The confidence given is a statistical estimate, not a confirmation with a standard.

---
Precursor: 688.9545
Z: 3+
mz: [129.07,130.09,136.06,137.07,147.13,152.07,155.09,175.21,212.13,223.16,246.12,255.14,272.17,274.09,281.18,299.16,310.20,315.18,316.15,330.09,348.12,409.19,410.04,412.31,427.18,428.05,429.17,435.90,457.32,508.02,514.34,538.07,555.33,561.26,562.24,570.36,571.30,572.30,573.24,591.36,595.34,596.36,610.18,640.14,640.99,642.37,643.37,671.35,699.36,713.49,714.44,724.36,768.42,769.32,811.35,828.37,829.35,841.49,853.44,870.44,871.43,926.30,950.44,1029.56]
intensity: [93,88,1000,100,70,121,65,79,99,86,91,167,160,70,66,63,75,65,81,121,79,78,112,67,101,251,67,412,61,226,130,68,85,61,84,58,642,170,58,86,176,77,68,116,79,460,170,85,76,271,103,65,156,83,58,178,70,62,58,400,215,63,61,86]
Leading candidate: SWGS[+79.9663]GGGQEPGGSQAAGGGQPR
Estimated probability: 0.65
Other possibilities: SWGSGGGQEPGGS[+79.9663]QAAGGGQPR (0.30)
The site of the modification is ambiguous.
From protein: RELT-like protein 2 (Rell2, Q8BRJ3); Position in protein: 192-213; Organism: Mus musculus; Neutral mass: 2063.842 Da
Labelled peaks under the best match:
y1: 175.21
a2: 246.12
y2-17: 255.14
y2: 272.17
b2: 274.09
y5: 514.34
b5: 555.33
y13(2+): 570.36
y6: 571.30
y6 isotope: 572.30
y7: 642.37
y7 isotope: 643.37
y8: 713.49
y8 isotope: 714.44
b9-98: 828.37
b9-98 isotope: 829.35
y9: 841.49
b9: 926.30

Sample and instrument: Taxon: Mus musculus. The instrument used was Orbitrap Fusion Lumos. Expect fragment mass errors of up to 0.5 m/z.